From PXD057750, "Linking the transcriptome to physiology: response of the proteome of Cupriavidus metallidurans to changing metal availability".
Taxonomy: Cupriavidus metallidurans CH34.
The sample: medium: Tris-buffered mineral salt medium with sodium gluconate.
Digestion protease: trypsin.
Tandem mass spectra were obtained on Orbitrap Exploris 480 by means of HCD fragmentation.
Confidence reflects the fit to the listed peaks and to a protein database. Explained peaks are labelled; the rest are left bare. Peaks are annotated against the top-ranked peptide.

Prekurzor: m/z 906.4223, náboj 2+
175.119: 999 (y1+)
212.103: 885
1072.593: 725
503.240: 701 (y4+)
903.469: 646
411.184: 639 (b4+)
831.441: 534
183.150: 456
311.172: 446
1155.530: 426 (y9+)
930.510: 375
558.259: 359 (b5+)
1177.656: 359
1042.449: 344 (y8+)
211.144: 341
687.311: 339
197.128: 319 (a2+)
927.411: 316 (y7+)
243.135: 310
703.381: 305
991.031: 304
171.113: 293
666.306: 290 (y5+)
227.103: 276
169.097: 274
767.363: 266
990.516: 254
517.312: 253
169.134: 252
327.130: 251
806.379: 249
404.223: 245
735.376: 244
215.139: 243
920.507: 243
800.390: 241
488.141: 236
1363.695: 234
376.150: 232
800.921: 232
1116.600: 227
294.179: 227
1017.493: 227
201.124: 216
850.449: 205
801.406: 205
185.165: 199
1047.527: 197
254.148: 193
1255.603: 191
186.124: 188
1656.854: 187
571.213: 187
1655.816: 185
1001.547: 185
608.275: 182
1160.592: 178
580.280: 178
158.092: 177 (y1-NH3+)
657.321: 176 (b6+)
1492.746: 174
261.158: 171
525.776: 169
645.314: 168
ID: [-17.0265]-QLADFVIDNFYPAC[+57.0215]R
Posterior probability: 0.99
Also possible: none
Mods: cyclisation to pyroglutamate on the N-terminus and carbamidomethylation on C14; Chemical formula: C83H118N20O24S; Calculated mass: 1810.8349 Da; Matched intensity: 24%; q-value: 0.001; Protein: Protein nucleotidyltransferase YdiU (ydiU, Q1LM83); Taxon: Cupriavidus metallidurans; Neutral mass: 1810.830 Da